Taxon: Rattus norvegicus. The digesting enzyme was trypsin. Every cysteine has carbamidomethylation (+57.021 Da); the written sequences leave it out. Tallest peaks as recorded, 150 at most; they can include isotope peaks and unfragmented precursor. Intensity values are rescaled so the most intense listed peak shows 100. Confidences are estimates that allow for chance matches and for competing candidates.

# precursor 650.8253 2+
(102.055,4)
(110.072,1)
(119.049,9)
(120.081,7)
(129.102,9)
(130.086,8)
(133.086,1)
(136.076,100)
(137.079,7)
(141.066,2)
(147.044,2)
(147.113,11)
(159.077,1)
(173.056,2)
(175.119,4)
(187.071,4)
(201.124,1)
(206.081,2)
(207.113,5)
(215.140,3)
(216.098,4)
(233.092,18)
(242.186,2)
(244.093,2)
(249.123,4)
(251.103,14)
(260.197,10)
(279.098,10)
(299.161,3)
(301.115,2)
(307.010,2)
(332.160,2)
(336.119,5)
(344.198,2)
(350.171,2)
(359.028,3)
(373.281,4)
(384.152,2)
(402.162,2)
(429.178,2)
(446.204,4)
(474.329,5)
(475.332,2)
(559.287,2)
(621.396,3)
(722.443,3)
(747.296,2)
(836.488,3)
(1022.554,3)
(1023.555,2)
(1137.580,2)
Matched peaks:
147.113: y1 +K
260.197: y2 +L
373.281: y3 +I
474.329: y4 +T
621.396: y5 +F
722.443: y6 +T
836.488: y7 +N
1022.554: y9 +GE
1137.580: y10 +D
279.098: b2 +YD
336.119: b3 +G
129.102: y1-H2O
130.086: y1-NH3
242.186: y2-H2O
251.103: a2
159.077: int(GE-CO)
173.056: int(DG)
187.071: int(GE)
215.140: int(TI)
216.098: int(NT)
244.093: int(EN)
249.123: int(TF)
301.115: int(GEN)
332.160: int(TFT-H2O)
350.171: int(TFT)
402.162: int(GENT)
102.055: imm E
120.081: imm F
136.076: imm Y
137.079: imm Y isotope
475.332: y4 isotope
1023.555: y9 isotope
Likeliest peptide: YDGENTFTILK
Estimated confidence: very strong
PTMs: none | Formula: C59H89N13O20 | Calculated mass: 1299.6347 Da | Precursor error: +1.0 ppm | Share of listed intensity explained: 79% | Backbone bonds with an ion: 10 of 10 | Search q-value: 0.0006 | Termini: one end was not made by the enzyme